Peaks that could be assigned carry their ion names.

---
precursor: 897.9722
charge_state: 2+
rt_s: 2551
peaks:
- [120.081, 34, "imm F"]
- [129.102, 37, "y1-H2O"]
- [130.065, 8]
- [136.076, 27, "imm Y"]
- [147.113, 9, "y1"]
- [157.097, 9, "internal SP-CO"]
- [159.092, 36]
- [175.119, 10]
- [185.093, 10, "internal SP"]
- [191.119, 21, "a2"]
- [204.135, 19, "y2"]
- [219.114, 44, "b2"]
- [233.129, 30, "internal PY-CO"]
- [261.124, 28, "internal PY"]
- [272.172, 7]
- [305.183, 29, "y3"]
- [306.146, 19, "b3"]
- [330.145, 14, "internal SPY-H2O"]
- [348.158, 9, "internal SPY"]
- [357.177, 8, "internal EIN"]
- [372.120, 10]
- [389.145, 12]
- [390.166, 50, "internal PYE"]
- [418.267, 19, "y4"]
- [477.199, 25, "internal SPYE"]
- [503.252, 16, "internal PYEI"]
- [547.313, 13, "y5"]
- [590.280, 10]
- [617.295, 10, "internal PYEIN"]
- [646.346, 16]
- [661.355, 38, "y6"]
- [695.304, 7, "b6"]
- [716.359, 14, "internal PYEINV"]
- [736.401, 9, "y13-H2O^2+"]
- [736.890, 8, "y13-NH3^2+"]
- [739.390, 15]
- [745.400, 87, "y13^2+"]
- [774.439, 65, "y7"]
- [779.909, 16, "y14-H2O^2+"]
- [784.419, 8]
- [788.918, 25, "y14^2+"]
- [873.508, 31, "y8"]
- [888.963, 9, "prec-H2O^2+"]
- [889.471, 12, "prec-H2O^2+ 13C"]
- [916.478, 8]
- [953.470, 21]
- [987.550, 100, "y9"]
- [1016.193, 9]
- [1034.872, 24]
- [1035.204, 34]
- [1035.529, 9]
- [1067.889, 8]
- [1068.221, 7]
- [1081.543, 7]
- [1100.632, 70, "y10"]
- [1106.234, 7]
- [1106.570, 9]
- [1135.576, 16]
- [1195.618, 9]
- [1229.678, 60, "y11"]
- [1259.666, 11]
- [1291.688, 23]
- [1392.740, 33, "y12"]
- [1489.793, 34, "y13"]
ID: FASPYEINVLNELTGK
Match probability: 99%
Alternative assignments: none in contention
Mass error: +5.5 ppm; Matched intensity: 77%; Bonds covered: 14 of 15; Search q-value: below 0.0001; Protein match: Phosphoadenosine phosphosulfate reductase (MMP1681, Q6LWM8); Residues: 8-23; Measured neutral mass: 1793.930 Da; Stretches of unproven order: F1-A2

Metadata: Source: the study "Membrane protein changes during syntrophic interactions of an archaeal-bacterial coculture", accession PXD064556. The study's record names Nitratidesulfovibrio vulgaris str. Hildenborough and Methanococcus maripaludis S2. Protease used: trypsin. Spectra from Orbitrap Exploris 480, fragmentation method HCD.